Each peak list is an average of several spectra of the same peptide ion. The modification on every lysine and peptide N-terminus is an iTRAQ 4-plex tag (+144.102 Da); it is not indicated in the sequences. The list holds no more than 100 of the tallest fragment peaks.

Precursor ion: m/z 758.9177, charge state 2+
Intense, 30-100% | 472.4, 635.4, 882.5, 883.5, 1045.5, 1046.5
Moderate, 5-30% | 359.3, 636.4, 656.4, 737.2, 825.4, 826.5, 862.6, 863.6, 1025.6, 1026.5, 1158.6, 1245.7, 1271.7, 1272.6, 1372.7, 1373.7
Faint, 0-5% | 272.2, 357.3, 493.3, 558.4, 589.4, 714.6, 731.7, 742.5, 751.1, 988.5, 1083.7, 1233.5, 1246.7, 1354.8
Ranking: {"TLLYGGIYGYPR": 0.99}
Molecular formula: C70[13C]3H109N16[15N]O18
Calculated mass: 1515.8207 Da
Cleavages seen: 8 of 11
From protein: Fructose-1,6-bisphosphatase 1, chloroplastic (CFBP1, P25851)
Species: Arabidopsis thaliana
Order not fixed by the main ion series: G6-I7, G9-Y10, P11-R12
Fragment annotation: {"272.2": "y2+", "825.4": "y7+", "882.5": "y8+", "1045.5": "y9+", "1158.6": "y10+", "1271.7": "y11+", "359.3": "b2+", "472.4": "b3+", "635.4": "b4+", "862.6": "b7+", "1025.6": "b8+", "1245.7": "b10+", "826.5": "y7+ 13C", "863.6": "b7+ 13C", "883.5": "y8+ 13C", "1026.5": "b8+ 13C", "1046.5": "y9+ 13C", "1246.7": "b10+ 13C", "1272.6": "y11+ 13C"}

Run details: Origin (species): Arabidopsis thaliana. The method of fragmentation was CID. Expect fragment mass errors of up to 0.5 m/z.